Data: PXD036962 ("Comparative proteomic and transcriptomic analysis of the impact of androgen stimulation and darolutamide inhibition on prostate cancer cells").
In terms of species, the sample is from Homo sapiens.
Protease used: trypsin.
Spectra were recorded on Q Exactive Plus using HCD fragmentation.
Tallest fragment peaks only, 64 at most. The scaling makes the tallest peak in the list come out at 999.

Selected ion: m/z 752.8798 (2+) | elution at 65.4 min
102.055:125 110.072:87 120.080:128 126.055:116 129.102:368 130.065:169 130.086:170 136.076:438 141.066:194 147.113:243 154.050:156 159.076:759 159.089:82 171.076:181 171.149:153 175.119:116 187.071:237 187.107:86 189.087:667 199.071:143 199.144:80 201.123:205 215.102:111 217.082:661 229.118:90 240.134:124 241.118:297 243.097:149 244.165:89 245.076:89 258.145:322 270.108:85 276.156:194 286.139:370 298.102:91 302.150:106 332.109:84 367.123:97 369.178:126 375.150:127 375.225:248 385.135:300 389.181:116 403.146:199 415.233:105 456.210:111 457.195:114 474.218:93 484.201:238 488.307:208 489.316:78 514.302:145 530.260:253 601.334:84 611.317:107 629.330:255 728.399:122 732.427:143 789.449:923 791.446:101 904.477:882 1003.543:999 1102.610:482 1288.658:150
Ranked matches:
* SEN(deam)AVVDGPFLVEK (confidence 0.99)
Modifications: deamidation on N3 | Calculated mass: 1503.7457 Da | Matched intensity: 72% | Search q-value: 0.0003 | Protein match: NHL repeat-containing protein 2 (NHLRC2, Q8NBF2) | Stretches of unproven order: S1-E2, P9-F10
Annotation: {"102.055": "E immonium", "120.080": "F immonium", "129.102": "y1-H2O", "130.086": "y1-NH3", "147.113": "y1", "159.076": "int. N(deam)A-CO", "171.149": "int. VV-CO", "187.071": "int. N(deam)A", "187.107": "int. VD-CO", "189.087": "a2", "199.071": "b2-H2O", "199.144": "int. VV", "201.123": "int. VE-CO", "215.102": "int. VD", "217.082": "b2", "229.118": "int. VE", "245.076": "int. EN(deam)", "258.145": "y2-H2O", "270.108": "int. DGP", "276.156": "y2", "286.139": "int. N(deam)AV", "302.150": "int. GPF", "332.109": "b3", "369.178": "int. VDGP", "375.150": "a4", "375.225": "y3", "385.135": "b4-H2O", "403.146": "b4", "415.233": "int. GPFL", "484.201": "b5-H2O", "488.307": "y4", "732.427": "y6", "789.449": "y7", "904.477": "y8", "1003.543": "y9", "1102.610": "y10"}